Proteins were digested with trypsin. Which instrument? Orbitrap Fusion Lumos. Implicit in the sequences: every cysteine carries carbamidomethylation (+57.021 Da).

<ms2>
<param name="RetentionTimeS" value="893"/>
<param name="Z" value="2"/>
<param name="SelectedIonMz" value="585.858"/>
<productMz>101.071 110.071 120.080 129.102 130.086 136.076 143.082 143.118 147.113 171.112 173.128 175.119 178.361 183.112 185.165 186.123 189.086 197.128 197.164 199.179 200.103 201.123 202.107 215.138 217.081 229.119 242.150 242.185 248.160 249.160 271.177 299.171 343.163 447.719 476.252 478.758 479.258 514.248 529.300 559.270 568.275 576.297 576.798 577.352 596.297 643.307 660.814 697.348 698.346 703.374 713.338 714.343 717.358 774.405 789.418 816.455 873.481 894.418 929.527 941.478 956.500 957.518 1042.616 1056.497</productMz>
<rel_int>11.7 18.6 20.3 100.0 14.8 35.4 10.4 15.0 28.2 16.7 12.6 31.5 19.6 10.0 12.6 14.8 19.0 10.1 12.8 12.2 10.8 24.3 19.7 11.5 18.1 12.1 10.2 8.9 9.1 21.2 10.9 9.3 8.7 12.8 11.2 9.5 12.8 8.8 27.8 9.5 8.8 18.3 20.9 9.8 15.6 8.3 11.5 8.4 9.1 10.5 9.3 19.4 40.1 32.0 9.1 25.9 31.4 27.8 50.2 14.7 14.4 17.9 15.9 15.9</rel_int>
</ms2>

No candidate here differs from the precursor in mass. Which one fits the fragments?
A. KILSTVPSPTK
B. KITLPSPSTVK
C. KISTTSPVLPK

A - KILSTVPSPTK. Matches among the b and y ions: 7 for A, 4 for B and 4 for C.

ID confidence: firm, 99%
Ion assignments: y1-18 = 129.102, y1-17 = 130.086, y1 = 147.113, b2 = 242.185, y2 = 248.160, y5 = 529.300, parent-17(2+) = 577.352, y8 = 816.455, y9 = 929.527, y10 = 1042.616